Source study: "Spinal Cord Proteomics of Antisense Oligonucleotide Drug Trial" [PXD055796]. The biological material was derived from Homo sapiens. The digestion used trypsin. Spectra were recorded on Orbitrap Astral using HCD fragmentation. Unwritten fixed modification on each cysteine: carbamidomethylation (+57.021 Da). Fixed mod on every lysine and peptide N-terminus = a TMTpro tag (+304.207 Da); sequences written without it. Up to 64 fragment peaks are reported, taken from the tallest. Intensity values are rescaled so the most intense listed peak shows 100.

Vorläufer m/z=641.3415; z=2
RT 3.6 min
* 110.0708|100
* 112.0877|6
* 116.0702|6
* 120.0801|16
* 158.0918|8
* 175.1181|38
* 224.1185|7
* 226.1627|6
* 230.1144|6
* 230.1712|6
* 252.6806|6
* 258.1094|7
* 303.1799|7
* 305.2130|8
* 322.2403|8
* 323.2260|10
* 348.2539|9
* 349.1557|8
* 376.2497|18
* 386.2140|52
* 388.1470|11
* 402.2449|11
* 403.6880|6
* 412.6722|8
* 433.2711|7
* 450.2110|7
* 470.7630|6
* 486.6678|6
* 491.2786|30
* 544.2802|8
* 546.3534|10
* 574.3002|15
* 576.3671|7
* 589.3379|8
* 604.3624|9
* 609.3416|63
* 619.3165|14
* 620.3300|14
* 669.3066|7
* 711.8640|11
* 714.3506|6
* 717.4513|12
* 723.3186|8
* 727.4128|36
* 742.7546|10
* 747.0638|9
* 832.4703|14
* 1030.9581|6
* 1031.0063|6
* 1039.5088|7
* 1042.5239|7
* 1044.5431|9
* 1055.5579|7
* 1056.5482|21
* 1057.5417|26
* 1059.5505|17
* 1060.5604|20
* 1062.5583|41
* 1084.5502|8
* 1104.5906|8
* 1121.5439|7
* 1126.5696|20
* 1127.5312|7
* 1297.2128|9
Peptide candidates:
  ADILDQM(+15.99)R 99%
Modified residues: oxidation on M7; Molecular formula: C47[13C]7H93N13[15N]2O18S; Precursor mass error: -2.7 ppm; Bond coverage: 5 of 7; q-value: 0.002; Protein's organism: Homo sapiens; Neutral mass: 1280.668 Da
Explained peaks: 175.1181 is y1, 450.2110 is y3, 376.2497 is b1, 491.2786 is b2, 604.3624 is b3, 832.4703 is b5, 158.0918 is y1-17, 386.2140 is y3-64, 348.2539 is a1, 576.3671 is a3, 609.3416 is precursor-64(2+), 112.0877 is imm(R-17), 305.2130 is tag ion